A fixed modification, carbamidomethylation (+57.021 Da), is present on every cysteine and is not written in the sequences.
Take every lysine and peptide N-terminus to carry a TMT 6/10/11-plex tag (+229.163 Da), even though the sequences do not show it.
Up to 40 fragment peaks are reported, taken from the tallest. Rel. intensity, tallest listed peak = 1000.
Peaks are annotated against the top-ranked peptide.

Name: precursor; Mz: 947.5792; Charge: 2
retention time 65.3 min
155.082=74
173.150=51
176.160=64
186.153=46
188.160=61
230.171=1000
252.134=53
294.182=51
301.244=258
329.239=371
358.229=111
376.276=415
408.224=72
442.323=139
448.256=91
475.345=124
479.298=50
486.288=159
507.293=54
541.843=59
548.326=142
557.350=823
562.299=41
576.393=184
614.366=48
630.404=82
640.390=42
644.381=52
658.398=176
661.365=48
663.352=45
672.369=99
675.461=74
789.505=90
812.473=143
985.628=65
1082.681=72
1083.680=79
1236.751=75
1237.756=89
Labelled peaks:
m/z 230.171: cleaved tag
m/z 557.350: b3
m/z 376.276: y1
m/z 329.239: b1
m/z 301.244: a1
m/z 576.393: y3
m/z 658.398: b4
m/z 812.473: b6
m/z 442.323: b2
m/z 475.345: y2
m/z 448.256: internal PGPPV
m/z 789.505: y5
m/z 1237.756: y10 M+1
m/z 630.404: a4
m/z 1083.680: y8 M+1
m/z 1236.751: y10
m/z 675.461: y4
m/z 155.082: internal PG
m/z 408.224: internal PPVN
m/z 1082.681: y8
m/z 985.628: y7
m/z 541.843: y8 2+
m/z 507.293: internal PPVNV
m/z 252.134: internal PGP
m/z 294.182: internal PPV
m/z 640.390: b4-H2O
m/z 562.299: internal PGPPVN
Candidate peptides:
- VLDTPGPPVNVTVK	0.99
Precursor mass error: +5.1 ppm
Bond coverage: 11 of 13
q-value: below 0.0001
Protein: Titin (Ttn, A2ASS6)
Protein positions: 21572-21585
Organism: Mus musculus
Order not fixed by the main ion series: P5-G6, P8-V9

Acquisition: Origin (species): Mus musculus. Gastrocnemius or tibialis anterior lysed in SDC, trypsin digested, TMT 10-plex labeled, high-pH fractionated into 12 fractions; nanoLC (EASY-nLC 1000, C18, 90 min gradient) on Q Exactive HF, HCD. Sample details: material: skeletal muscle. Peptides were generated by digestion with trypsin. Acquired on Q Exactive HF.